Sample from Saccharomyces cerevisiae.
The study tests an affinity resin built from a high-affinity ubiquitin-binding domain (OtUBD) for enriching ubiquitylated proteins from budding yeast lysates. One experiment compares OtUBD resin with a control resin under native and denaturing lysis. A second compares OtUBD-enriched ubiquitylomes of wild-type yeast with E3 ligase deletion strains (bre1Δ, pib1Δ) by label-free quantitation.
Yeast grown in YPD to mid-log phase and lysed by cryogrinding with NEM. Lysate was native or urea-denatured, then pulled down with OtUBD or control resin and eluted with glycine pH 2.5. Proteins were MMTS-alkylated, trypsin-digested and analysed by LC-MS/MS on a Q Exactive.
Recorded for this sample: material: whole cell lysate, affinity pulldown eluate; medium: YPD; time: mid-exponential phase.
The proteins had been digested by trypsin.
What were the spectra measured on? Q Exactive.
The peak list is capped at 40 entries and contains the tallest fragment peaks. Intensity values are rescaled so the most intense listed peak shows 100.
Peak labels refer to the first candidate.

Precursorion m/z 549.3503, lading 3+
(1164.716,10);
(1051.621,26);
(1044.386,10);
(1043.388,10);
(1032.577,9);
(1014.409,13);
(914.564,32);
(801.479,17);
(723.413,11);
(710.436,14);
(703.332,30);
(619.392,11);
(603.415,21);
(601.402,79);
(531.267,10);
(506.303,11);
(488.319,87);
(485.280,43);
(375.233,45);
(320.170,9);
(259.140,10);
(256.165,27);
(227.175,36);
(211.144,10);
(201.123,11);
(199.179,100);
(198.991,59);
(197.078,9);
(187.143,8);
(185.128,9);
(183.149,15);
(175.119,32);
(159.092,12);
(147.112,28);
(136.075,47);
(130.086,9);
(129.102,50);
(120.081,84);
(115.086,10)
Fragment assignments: 129.102 is y1-H2O, 130.086 is y1-NH3, 147.112 is y1, 199.179 is a2, 227.175 is b2, 256.165 is int(LAA), 710.436 is y13^2+, 801.479 is y7, 914.564 is y8, 1051.621 is y9, 1164.716 is y10
Possible peptides:
  ILAALLHIGNIEIKK (prob. 90%)
Intensity explained: 33%; Organism: Saccharomyces cerevisiae; Neutral mass: 1645.029 Da